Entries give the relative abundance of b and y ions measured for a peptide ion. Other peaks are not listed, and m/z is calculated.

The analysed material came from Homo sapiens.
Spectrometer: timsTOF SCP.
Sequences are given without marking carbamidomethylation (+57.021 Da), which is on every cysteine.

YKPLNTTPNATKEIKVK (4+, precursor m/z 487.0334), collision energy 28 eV
246.181   0.25 y(2), 292.166   0.32 b(2), 359.200   0.23 b(6)^2+, 372.753   0.19 y(6)^2+,
374.276   0.09 y(3), 389.218   0.18 b(3), 423.276   0.22 y(7)^2+, 458.795   0.23 y(8)^2+,
487.360   0.06 y(4), 502.302   0.18 b(4), 515.816   0.22 y(9)^2+, 564.343   1.00 y(10)^2+,
614.867   0.19 y(11)^2+, 616.345   0.17 b(5), 616.403   0.16 y(5), 717.393   0.17 b(6),
722.412   0.24 y(13)^2+, 744.498   0.64 y(6), 827.480   0.16 y(15)^2+, 845.545   0.23 y(7),
916.583   0.14 y(8), 1030.625   0.07 y(9), 1127.678   0.12 y(10)

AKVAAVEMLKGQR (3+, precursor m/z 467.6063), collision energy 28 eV
200.139   0.17 b(2), 299.208   0.40 b(3), 303.178   0.49 y(2), 360.199   0.75 y(3),
366.713   0.54 y(6)^2+, 431.234   0.48 y(7)^2+, 480.768   0.50 y(8)^2+, 488.294   0.97 y(4),
516.287   0.50 y(9)^2+, 521.310   0.55 b(10)^2+, 551.805   0.57 y(10)^2+, 601.340   0.73 y(11)^2+,
601.378   0.47 y(5), 613.850   0.51 b(12)^2+, 732.419   0.48 y(6), 861.461   1.00 y(7),
913.518   0.23 b(9), 960.530   0.32 y(8), 1031.567   0.34 y(9)

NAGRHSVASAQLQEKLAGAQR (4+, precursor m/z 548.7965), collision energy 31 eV
268.638   0.38 b(5)^2+, 303.178   0.28 y(2), 312.154   0.41 b(6)^2+, 361.688   0.35 b(7)^2+,
372.230   0.40 y(7)^2+, 374.215   0.34 y(3), 397.207   0.51 b(8)^2+, 399.210   0.41 b(4),
431.236   0.86 y(4), 440.723   0.15 b(9)^2+, 476.241   0.51 b(10)^2+, 500.780   0.50 y(9)^2+,
502.273   0.63 y(5), 536.269   0.31 b(5), 540.271   0.36 b(11)^2+, 557.322   0.32 y(10)^2+,
596.813   0.31 b(12)^2+, 615.357   1.00 y(6), 623.301   0.26 b(6), 656.870   0.32 y(12)^2+,
700.386   0.38 y(13)^2+, 722.369   0.19 b(7), 735.905   0.56 y(14)^2+, 743.452   0.35 y(7),
793.406   0.25 b(8), 845.953   0.34 b(16)^2+, 872.495   0.28 y(8), 1000.553   0.12 y(9),
1241.696   0.13 y(11)